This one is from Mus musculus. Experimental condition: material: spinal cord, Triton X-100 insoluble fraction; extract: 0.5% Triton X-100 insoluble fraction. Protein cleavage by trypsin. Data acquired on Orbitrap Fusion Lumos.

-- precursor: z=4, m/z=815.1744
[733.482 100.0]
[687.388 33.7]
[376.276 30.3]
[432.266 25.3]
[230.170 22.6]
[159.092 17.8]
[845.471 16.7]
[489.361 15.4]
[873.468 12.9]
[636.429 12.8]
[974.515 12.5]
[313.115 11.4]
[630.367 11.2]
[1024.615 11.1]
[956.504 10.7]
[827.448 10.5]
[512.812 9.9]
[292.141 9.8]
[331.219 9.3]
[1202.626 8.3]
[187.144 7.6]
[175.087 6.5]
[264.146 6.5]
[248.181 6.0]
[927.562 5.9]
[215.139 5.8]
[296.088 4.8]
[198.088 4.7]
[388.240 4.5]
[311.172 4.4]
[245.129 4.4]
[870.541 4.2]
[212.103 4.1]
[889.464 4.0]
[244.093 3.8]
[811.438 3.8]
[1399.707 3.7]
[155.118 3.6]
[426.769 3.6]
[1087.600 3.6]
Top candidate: no confident match
Observed mass: 3256.668 Da